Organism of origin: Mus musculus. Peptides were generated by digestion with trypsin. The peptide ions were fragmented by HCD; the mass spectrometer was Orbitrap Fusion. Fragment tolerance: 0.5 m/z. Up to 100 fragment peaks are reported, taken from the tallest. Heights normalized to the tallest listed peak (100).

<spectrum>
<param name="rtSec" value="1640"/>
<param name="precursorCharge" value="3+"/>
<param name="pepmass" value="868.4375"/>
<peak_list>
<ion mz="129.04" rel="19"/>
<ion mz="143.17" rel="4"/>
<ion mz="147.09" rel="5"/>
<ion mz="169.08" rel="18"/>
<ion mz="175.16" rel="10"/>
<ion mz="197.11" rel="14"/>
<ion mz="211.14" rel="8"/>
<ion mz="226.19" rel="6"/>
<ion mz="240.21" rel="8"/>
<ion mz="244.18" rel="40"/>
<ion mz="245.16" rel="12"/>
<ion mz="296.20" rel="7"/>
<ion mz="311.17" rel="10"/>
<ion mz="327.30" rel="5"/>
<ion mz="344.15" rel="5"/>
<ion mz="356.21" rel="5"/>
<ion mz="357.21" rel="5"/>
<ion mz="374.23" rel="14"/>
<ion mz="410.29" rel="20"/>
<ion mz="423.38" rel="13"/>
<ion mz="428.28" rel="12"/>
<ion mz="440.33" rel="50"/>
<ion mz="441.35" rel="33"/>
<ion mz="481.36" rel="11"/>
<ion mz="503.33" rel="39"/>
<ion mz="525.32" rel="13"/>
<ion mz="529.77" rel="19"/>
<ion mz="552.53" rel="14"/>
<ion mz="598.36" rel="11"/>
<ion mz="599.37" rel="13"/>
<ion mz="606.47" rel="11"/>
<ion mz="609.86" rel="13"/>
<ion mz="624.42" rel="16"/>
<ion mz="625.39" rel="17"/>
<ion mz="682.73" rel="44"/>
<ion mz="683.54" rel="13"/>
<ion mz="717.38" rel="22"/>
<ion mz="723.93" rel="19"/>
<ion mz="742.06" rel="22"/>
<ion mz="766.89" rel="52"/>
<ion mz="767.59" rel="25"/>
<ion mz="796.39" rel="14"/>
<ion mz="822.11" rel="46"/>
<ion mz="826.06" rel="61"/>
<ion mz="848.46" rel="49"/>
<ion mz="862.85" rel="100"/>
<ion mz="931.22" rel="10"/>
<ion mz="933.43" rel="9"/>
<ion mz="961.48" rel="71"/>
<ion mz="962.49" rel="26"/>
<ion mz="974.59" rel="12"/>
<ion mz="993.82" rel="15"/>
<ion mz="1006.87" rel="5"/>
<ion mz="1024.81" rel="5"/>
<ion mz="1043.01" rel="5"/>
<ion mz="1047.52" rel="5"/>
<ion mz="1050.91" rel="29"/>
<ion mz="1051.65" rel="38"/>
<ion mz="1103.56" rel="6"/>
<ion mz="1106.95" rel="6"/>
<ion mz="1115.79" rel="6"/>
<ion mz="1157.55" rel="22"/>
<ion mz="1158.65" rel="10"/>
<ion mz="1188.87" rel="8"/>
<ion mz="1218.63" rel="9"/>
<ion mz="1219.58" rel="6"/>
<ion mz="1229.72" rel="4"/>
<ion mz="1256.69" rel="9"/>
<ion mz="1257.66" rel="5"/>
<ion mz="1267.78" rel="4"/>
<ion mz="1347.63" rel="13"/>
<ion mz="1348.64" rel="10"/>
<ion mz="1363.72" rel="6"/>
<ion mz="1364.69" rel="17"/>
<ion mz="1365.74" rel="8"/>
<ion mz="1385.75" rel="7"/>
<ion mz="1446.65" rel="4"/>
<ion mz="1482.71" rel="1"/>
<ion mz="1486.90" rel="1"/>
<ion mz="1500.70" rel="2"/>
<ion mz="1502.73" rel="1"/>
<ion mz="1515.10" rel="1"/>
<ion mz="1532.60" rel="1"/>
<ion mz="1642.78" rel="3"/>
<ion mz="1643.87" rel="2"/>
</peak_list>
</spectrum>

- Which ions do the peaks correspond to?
  y1-H2O+ (129.04), y1+ (147.09), b2-NH3+ (211.14), y3-H2O+ (356.21), y3-NH3+ (357.21), y3+ (374.23), y7++ (423.38), b9++ (481.36), y4+ (503.33), b10++ (529.77), y9++ (552.53), y10++ (609.86), y6+ (717.38), y12++ (723.93), b14-H2O++ (742.06), b21+++ (796.39), y14++ (822.11), b8+ (848.46), b9+ (961.48), b9+ M+1 (962.49), y8+ (974.59), b18++ (993.82), b19++ (1050.91), y9+ (1103.56), b20++ (1115.79), b11+ (1157.55), b11+ M+1 (1158.65), y21++ (1188.87), y10+ (1218.63), y10+ M+1 (1219.58), b12+ (1256.69), y11+ (1347.63), y11+ M+1 (1348.64), b13+ (1385.75), y12+ (1446.65), b14-H2O+ (1482.71), b14+ (1500.70), y14+ (1642.78), y14+ M+1 (1643.87)

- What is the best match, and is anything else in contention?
  ARYPSGSEIPVVEDEEKVDERAK
Confidence in the match: firm, 99%